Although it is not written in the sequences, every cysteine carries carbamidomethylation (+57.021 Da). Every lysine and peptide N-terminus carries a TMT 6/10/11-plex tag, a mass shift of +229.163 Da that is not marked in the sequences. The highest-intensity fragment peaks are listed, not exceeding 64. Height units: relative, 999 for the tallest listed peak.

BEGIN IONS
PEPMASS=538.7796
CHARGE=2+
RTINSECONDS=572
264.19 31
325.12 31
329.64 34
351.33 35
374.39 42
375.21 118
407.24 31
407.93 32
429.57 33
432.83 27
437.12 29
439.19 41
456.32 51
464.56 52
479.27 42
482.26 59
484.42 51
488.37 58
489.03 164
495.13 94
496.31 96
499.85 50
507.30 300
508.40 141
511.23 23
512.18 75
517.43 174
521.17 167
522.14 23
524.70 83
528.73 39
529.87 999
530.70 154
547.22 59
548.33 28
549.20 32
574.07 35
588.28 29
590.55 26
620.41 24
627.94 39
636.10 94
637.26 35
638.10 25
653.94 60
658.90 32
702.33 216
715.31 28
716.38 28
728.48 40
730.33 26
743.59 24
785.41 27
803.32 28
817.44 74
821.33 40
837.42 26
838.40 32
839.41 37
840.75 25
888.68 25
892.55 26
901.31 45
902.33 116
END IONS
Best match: GNEGDTVR
Estimated probability: 80%
Precursor neutral mass: 1075.545 Da
What each peak is:
m/z 375.21: y3
m/z 512.18: b3-H2O
m/z 529.87: parent-H2O^2
m/z 547.22: y5
m/z 548.33: y5 M+1
m/z 702.33: b5
m/z 785.41: b6-H2O
m/z 803.32: b6
m/z 902.33: b7

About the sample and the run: Organism(s): Homo sapiens. Experimental condition: fraction: 2. The proteins were cleaved with trypsin. The peptide ions were fragmented by CID; the mass spectrometer was Orbitrap Fusion Lumos. Expect fragment mass errors of up to 0.5 m/z.